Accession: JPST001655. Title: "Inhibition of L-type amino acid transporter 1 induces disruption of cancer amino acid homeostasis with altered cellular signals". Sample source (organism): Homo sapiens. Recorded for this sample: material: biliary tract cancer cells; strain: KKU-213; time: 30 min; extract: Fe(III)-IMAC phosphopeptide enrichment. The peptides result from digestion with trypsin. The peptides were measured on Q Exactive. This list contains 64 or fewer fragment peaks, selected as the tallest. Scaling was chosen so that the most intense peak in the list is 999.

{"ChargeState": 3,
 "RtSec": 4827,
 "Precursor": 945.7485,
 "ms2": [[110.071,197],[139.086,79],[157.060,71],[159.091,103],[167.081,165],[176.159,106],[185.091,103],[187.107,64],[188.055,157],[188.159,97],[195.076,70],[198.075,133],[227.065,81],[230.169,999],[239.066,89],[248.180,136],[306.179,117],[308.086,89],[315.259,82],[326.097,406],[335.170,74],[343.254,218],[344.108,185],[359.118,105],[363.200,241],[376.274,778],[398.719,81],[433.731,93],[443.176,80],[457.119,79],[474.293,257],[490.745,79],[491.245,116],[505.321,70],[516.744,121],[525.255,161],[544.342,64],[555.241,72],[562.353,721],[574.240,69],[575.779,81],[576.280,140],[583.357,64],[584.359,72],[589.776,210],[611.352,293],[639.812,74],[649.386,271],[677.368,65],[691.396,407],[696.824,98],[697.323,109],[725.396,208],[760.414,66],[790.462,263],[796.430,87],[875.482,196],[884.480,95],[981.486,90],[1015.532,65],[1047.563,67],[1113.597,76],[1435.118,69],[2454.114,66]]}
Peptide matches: {"(tmt)-LMHNAS(ph)DS(ph)EVDQDDVVEWK(tmt)": "99%"}
PTMs: a TMT 6/10/11-plex tag on the N-terminus, phosphorylation on S6, phosphorylation on S8 and a TMT 6/10/11-plex tag on K19 | Elemental formula: C109[13C]8H183N27[15N]2O46P2S | Calculated monoisotopic mass: 2834.2277 Da | Backbone bonds with an ion: 9 of 18 | Taxon: Homo sapiens | Order taken from the database: S6-V15
Peaks accounted for: 376.274 -> y1, 562.353 -> y2, 691.396 -> y3, 790.462 -> y4, 343.254 -> b1, 474.293 -> b2, 611.352 -> b3, 306.179 -> b3++, 725.396 -> b4, 363.200 -> b4++, 796.430 -> b5, 398.719 -> b5++, 544.342 -> y2-H2O, 490.745 -> b7-H3PO4++, 574.240 -> b8-H3PO4++, 315.259 -> a1, 583.357 -> a3, 359.118 -> int. DQD, 110.071 -> immonium H, 159.091 -> immonium W, 230.169 -> intact tag